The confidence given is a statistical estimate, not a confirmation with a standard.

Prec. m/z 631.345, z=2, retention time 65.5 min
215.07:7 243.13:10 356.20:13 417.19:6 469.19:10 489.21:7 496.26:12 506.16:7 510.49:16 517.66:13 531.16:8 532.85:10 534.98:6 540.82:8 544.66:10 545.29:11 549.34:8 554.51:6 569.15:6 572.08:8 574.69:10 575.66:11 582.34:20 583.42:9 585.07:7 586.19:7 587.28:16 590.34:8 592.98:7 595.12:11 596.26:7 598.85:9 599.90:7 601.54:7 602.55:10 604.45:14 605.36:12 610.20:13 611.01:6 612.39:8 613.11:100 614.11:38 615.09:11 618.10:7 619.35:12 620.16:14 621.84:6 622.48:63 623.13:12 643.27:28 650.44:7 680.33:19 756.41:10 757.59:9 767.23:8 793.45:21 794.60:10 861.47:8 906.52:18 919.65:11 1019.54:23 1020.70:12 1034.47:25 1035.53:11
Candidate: LELLLM(diox)DNLR, 70% or anything else, 30%
Precursor neutral mass: 1260.675 Da
Annotation:
215.07 7 a2
243.13 10 b2
356.20 13 b3
417.19 6 unknown
469.19 10 b4
489.21 7 unknown
496.26 12 unknown
506.16 7 unknown
510.49 16 y8^2
517.66 13 unknown
531.16 8 unknown
532.85 10 unknown
534.98 6 unknown
540.82 8 unknown
544.66 10 unknown
545.29 11 unknown
549.34 8 unknown
554.51 6 a5
569.15 6 unknown
572.08 8 unknown
574.69 10 unknown
575.66 11 unknown
582.34 20 b5
583.42 9 b5 iso1
585.07 7 unknown
586.19 7 unknown
587.28 16 unknown
590.34 8 unknown
592.98 7 unknown
595.12 11 unknown
596.26 7 unknown
598.85 9 unknown
599.90 7 unknown
601.54 7 unknown
602.55 10 unknown
604.45 14 unknown
605.36 12 unknown
610.20 13 unknown
611.01 6 unknown
612.39 8 unknown
613.11 100 unknown
614.11 38 unknown
615.09 11 unknown
618.10 7 unknown
619.35 12 unknown
620.16 14 unknown
621.84 6 unknown
622.48 63 p-H2O^2
623.13 12 unknown
643.27 28 unknown
650.44 7 unknown
680.33 19 y5
756.41 10 unknown
757.59 9 unknown
767.23 8 unknown
793.45 21 y6
794.60 10 y6 iso1
861.47 8 unknown
906.52 18 y7
919.65 11 unknown
1019.54 23 y8
1020.70 12 y8 iso1
1034.47 25 unknown
1035.53 11 unknown

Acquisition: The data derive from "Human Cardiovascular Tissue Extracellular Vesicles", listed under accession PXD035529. Sample details: organism: Homo sapiens; material: carotid artery tissue extracellular vesicles. Proteolysis was carried out with trypsin. MS2 spectra: CID, acquired on Orbitrap Fusion Lumos. Fragment masses are of low resolution, good to about 0.5 m/z.